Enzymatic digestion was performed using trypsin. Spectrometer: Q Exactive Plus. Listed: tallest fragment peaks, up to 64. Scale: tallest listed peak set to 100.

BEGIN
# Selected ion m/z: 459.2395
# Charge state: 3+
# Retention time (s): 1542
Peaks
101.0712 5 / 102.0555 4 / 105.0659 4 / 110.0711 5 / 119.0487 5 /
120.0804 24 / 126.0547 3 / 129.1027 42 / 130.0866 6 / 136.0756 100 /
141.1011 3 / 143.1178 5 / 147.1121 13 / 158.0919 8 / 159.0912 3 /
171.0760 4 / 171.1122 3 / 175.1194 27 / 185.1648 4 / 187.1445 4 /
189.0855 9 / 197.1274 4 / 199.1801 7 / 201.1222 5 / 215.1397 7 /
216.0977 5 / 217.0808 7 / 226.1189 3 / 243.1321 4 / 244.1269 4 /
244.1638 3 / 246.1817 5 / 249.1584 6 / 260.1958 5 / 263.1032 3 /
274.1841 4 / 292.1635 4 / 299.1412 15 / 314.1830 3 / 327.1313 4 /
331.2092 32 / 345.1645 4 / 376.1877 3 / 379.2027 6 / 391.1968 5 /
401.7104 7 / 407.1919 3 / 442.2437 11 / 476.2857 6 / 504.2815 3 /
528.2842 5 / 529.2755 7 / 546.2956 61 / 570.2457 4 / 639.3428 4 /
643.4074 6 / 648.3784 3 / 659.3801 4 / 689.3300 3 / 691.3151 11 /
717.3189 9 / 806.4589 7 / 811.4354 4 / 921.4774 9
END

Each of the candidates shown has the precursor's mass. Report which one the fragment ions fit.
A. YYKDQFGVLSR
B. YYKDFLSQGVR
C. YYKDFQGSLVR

B fits best. b and y ions with a match: 5 for A, 10 for B and 8 for C.

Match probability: 99%
What each peak is: 101.0712 -> imm(Q) | 120.0804 -> imm(F) | 136.0756 -> imm(Y) | 158.0919 -> y1-NH3 | 175.1194 -> y1 | 201.1222 -> int. LS | 216.0977 -> int. SQ | 244.1269 -> int. KD | 263.1032 -> int. DF | 274.1841 -> y2 | 292.1635 -> int. YK | 299.1412 -> a2 | 314.1830 -> y3-NH3 | 327.1313 -> b2 | 331.2092 -> y3 | 391.1968 -> int. KDF | 407.1919 -> b6-NH3^2 | 442.2437 -> y4-NH3 | 504.2815 -> int. KDFL | 528.2842 -> y5-H2O | 529.2755 -> y5-NH3 | 546.2956 -> y5 | 570.2457 -> b4 | 659.3801 -> y6 | 689.3300 -> a5 | 717.3189 -> b5 | 806.4589 -> y7 | 921.4774 -> y8